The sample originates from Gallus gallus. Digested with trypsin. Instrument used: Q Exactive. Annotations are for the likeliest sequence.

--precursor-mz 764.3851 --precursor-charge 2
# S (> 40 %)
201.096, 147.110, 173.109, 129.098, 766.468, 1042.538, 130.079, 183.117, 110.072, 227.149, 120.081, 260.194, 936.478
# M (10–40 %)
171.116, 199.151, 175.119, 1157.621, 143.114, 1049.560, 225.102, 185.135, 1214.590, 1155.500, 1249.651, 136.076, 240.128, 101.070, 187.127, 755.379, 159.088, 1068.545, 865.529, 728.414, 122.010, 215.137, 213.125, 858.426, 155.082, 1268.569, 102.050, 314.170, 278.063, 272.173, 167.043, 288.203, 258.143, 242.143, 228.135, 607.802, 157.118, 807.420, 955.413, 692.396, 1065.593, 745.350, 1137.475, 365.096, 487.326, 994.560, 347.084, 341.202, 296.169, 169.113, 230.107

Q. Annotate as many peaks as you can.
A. {"147.11": "y(1)", "260.19": "y(2)", "487.33": "y(4)", "865.53": "y(7)", "994.56": "y(8)", "1065.59": "y(9)", "1214.59": "y(10)", "607.80": "y(10)²⁺", "314.17": "b(3)", "1155.50": "b(10)", "1268.57": "b(11)", "1137.48": "b(10)-H2O", "755.38": "p-H2O²⁺", "101.07": "imm. Q", "110.07": "imm. H"}

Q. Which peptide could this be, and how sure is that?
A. EALC[+45.9877]AEHQINLIK (99%)

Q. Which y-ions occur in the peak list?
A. y1, y2, y4, y7, y8, y9 and y10.

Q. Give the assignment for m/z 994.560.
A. At m/z 994.560 the ion is y(8), which denotes the last 8 residues (EHQINLIK), charge 1+.

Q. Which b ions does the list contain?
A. b3, b10 and b11.

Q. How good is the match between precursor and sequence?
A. Referenced to the computed m/z of 764.3865, the error is -1.9 ppm.